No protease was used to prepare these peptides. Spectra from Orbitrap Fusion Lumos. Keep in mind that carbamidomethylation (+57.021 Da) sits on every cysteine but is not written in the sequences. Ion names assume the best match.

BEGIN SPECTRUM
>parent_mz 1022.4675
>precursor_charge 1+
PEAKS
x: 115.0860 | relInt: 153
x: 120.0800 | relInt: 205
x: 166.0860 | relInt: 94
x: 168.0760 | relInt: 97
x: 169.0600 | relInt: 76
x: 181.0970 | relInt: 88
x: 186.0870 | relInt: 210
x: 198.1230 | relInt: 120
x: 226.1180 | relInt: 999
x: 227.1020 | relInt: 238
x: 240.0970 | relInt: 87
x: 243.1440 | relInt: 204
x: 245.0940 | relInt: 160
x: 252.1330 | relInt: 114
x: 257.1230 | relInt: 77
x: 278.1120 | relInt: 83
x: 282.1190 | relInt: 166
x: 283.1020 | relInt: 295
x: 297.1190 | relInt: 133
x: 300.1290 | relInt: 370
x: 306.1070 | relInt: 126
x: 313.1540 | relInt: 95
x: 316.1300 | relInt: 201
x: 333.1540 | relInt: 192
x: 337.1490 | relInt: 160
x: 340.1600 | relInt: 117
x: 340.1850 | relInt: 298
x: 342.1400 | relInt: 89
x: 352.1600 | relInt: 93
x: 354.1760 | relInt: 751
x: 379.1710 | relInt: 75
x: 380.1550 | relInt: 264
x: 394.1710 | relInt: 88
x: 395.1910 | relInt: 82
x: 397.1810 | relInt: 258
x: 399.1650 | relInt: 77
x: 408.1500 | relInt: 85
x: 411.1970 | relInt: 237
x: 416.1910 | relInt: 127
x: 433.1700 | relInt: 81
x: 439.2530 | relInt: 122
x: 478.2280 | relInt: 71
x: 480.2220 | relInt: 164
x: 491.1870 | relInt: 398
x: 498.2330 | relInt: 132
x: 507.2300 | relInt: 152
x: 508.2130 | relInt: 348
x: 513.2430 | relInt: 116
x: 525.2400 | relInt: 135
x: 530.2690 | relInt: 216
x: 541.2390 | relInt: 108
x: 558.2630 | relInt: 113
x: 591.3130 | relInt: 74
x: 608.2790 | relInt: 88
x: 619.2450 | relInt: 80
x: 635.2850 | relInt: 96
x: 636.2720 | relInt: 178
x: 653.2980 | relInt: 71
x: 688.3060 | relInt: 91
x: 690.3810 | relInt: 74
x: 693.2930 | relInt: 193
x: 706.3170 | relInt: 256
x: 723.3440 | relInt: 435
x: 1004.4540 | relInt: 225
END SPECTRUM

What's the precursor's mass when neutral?
1021.460 Da, the result of (m/z minus 1.00728) times 1.

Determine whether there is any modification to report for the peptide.
None.

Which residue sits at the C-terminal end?
Phenylalanine, symbol F.

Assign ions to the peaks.
y1 (166.0860) | y2 (313.1540) | y4 (498.2330) | y6 (723.3440) | b2 (186.0870) | b3 (300.1290) | b4 (397.1810) | b5 (525.2400) | b6 (653.2980) | y4-18 (480.2220) | y6-17 (706.3170) | b4-18 (379.1710) | b4-17 (380.1550) | b5-18 (507.2300) | b5-17 (508.2130) | b6-18 (635.2850) | b6-17 (636.2720) | b7-17 (693.2930) | prec-18 (1004.4540) | internal QGF (333.1540) | internal NPQ (340.1600) | internal PQQ (354.1760) | internal PQQG (411.1970) | internal PQQGF (558.2630) | imm F (120.0800)

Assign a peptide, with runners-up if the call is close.
- QGNPQQGFF (0.99)

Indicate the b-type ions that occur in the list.
b2, b3, b4, b5 and b6.

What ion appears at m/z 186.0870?
You are looking at b2 at m/z 186.0870, which corresponds to the first 2 residues (QG), charge 1+.